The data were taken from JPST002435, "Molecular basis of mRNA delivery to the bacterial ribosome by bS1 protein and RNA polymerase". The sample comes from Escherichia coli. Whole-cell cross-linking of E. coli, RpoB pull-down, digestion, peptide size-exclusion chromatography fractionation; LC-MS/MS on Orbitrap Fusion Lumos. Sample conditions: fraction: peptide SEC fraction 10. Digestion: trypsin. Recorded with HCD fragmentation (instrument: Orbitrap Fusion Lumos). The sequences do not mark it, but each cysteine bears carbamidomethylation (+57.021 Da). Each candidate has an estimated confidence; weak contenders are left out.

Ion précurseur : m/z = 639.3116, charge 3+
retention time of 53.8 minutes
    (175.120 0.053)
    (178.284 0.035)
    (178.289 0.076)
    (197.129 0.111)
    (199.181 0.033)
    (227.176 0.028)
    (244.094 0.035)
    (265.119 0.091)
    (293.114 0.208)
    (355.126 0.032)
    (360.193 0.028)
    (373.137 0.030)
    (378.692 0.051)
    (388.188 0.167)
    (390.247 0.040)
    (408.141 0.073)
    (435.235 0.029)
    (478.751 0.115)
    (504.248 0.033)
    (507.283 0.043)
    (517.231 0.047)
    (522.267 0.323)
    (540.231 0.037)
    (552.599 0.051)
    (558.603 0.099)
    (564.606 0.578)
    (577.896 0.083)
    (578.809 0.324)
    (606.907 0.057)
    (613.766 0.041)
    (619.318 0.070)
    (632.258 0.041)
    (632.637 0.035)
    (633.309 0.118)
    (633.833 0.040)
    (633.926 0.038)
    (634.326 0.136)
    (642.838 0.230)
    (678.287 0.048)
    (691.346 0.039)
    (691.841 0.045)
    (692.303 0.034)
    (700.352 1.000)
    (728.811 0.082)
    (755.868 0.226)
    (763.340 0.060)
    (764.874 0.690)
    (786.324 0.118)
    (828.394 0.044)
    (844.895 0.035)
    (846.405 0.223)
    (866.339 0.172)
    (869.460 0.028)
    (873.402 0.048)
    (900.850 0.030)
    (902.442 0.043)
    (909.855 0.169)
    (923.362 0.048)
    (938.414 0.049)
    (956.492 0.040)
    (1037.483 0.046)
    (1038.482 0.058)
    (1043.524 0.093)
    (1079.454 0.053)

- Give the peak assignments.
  [(175.120, "y1 +R"), (390.247, "y3 +SK"), (619.318, "y5 +ND"), (378.692, "y6(2+) +H"), (869.460, "y7 +L"), (435.235, "y7(2+)"), (956.492, "y8 +S"), (478.751, "y8(2+)"), (1043.524, "y9 +S"), (522.267, "y9(2+)"), (578.809, "y10(2+) +L"), (642.838, "y11(2+) +Q"), (700.352, "y12(2+) +D"), (764.874, "y13(2+) +E"), (846.405, "y14(2+) +Y"), (564.606, "y14(3+)"), (388.188, "b3 +(-17.03)-QIY"), (517.231, "b4 +E"), (632.258, "b5 +D"), (873.402, "b7 +QL"), (633.833, "y11-H2O(2+)"), (634.326, "y11-NH3(2+)"), (691.346, "y12-H2O(2+)"), (691.841, "y12-NH3(2+)"), (755.868, "y13-H2O(2+)"), (197.129, "a2"), (360.193, "a3"), (633.309, "precursor-H2O(3+)"), (244.094, "DQ internal"), (265.119, "YE-CO internal"), (293.114, "YE internal"), (355.126, "EDQ-H2O internal"), (373.137, "EDQ internal"), (408.141, "YED internal")]

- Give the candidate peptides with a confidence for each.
  (-17.03)-QIYEDQLSSLHNDSKR - 99%